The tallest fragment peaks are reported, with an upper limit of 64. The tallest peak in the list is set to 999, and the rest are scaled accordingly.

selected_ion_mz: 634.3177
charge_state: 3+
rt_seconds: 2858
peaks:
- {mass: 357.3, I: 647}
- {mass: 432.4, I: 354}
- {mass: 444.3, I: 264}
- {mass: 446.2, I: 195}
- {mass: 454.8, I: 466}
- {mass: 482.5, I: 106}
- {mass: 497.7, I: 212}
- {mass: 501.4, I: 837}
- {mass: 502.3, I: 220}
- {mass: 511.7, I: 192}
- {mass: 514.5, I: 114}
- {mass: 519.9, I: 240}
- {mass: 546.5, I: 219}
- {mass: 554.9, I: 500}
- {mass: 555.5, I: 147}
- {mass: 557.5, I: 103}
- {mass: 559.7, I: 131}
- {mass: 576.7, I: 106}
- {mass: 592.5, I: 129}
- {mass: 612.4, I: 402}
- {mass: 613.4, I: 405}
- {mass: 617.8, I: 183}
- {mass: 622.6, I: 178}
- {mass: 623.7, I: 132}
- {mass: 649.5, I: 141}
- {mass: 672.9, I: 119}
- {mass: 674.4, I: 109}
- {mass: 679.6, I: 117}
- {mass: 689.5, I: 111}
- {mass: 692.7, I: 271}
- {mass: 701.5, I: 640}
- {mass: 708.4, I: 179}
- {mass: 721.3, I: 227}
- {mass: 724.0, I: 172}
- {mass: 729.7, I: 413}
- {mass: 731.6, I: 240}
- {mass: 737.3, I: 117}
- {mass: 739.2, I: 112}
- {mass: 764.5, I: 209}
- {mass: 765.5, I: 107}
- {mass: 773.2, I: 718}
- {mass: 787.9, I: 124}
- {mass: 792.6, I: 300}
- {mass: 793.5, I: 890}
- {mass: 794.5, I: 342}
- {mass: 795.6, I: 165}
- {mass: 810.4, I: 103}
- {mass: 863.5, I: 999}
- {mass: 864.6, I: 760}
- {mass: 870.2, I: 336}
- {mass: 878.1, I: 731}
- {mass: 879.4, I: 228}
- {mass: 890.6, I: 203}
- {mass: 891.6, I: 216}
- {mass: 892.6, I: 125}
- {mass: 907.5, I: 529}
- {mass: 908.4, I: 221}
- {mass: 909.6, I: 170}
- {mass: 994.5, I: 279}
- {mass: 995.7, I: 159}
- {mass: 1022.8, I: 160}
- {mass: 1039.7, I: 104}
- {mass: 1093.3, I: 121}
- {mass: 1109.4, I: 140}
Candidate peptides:
* LHIVEAEAMNYEGSPIK	0.99
Modifications: none
Chemical formula: C84H133N21O27S
Cleavages seen: 9 of 16
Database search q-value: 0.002
Specificity: one end was not made by the enzyme
Matched peaks:
357.3,y3
444.3,y4
501.4,y5
793.5,y7
907.5,y8
519.9,y9(2+)
555.5,y10(2+)
592.5,b5
792.6,b7
863.5,b8
432.4,b8(2+)
994.5,b9
554.9,b10(2+)
729.7,b13(2+)
773.2,b14(2+)
878.1,b16(2+)
613.4,y6-NH3
502.3,y5 isotope
794.5,y7 isotope
908.4,y8 isotope
995.7,b9 isotope

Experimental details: Sample source (organism): Homo sapiens. Proteins were cut into peptides with trypsin. Setup: LTQ Orbitrap Velos, CID. MS2 resolution: low (0.5 m/z tolerance).